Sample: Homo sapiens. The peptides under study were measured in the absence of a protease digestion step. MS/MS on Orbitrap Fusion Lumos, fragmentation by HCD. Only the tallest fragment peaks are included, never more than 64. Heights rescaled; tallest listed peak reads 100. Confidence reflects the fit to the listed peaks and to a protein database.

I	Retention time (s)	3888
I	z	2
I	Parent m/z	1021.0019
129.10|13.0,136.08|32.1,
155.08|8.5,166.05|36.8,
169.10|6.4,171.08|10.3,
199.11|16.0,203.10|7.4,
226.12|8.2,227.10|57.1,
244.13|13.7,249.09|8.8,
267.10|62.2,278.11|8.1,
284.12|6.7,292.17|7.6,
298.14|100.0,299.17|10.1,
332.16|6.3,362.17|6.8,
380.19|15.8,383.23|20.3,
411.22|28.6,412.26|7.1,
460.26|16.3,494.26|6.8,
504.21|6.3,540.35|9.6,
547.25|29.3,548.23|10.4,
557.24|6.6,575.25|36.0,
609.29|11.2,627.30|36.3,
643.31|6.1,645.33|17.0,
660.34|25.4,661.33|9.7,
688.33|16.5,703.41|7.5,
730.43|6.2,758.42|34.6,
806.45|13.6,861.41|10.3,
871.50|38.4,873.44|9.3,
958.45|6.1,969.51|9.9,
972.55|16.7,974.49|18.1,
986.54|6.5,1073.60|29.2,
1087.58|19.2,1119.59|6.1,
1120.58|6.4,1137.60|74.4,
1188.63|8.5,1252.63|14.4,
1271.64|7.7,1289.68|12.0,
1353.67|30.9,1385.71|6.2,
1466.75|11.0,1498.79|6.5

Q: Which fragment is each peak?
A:
* 166.05 = y1 +M(ox)
* 267.10 = y2 +T
* 380.19 = y3 +L
* 806.45 = y7
* 969.51 = y8 +Y
* 1137.60 = y10 +PA
* 1252.63 = y11 +D
* 1353.67 = y12 +T
* 1466.75 = y13 +I
* 278.11 = b3 +GGY
* 504.21 = b5 +PE
* 575.25 = b6 +A
* 688.33 = b7 +I
* 203.10 = y2-64
* 249.09 = y2-18
* 362.17 = y3-18
* 660.34 = y6-18
* 661.33 = y6-17
* 1073.60 = y10-64
* 1119.59 = y10-18
* 1120.58 = y10-17
* 1188.63 = y11-64
* 1289.68 = y12-64
* 873.44 = y16-18^2+
* 557.24 = b6-18
* 547.25 = a6
* 284.12 = int DPA
* 298.14 = int PEA
* 299.17 = int GQI
* 332.16 = int PAY
* 411.22 = int PEAI
* 412.26 = int GQIL
* 460.26 = int PAYK
* 627.30 = int PEAITD
* 645.33 = int PAYKGQ
* 136.08 = imm(Y)

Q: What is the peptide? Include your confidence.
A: GGYPEAITDPAYKGQILTM(ox)
Conf.: 99%